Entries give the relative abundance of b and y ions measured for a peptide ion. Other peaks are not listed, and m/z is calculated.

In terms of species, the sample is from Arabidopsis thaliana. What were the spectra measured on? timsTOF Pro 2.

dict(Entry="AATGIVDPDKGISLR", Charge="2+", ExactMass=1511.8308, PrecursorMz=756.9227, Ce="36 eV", ions=[(414.235,39,"b5"),(545.341,93,"y5"),(628.330,17,"b7"),(673.436,100,"y6"),(885.515,45,"y8"),(968.505,66,"b10"),(1000.542,63,"y9"),(1099.611,92,"y10")])

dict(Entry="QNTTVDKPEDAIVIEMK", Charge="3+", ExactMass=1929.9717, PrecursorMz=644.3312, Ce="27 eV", ions=[(243.109,22,"b2"),(278.153,17,"y2"),(310.178,17,"y5^2"),(344.156,22,"b3"),(366.720,22,"y6^2"),(394.201,21,"b7^2"),(402.238,16,"y7^2"),(407.196,30,"y3"),(445.204,17,"b4"),(459.752,39,"y8^2"),(520.280,67,"y4"),(524.273,2,"y9^2"),(544.273,18,"b5"),(564.762,11,"b10^2"),(572.800,41,"y10^2"),(600.281,12,"b11^2"),(619.348,92,"y5"),(636.847,72,"y11^2"),(656.823,10,"b12^2"),(659.299,13,"b6"),(694.361,100,"y12^2"),(706.357,23,"b13^2"),(732.432,63,"y6"),(743.895,96,"y13^2"),(762.899,13,"b14^2"),(787.394,9,"b7"),(794.419,39,"y14^2"),(803.470,41,"y7"),(827.420,17,"b15^2"),(844.942,56,"y15^2"),(892.940,12,"b16^2"),(901.964,35,"y16^2"),(918.496,8,"y8"),(1013.490,3,"b9"),(1047.539,9,"y9"),(1128.517,10,"b10"),(1144.592,35,"y10"),(1199.554,8,"b11"),(1272.687,10,"y11"),(1312.638,8,"b12"),(1387.714,3,"y12"),(1411.706,14,"b13")])

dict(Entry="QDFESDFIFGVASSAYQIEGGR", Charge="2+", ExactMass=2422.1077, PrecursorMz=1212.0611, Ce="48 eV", ions=[(289.162,100,"y3"),(391.161,68,"b3"),(607.236,36,"b5"),(659.347,61,"y6"),(722.263,42,"b6"),(822.410,13,"y7"),(869.331,37,"b7"),(893.448,86,"y8"),(980.480,62,"y9"),(982.415,72,"b8"),(1067.512,68,"y10"),(1129.484,40,"b9"),(1138.549,87,"y11"),(1186.505,75,"b10"),(1237.617,27,"y12"),(1285.573,38,"b11"),(1294.639,32,"y13"),(1441.707,51,"y14"),(1554.791,87,"y15")])

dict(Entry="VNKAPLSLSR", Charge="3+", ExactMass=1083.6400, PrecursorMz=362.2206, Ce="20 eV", ions=[(255.655,94,"b5^2"),(262.151,36,"y2"),(375.235,66,"y3"),(413.251,65,"b4"),(436.272,65,"y8^2"),(462.267,64,"y4"),(510.303,56,"b5"),(575.351,35,"y5"),(672.404,100,"y6"),(743.441,52,"y7")])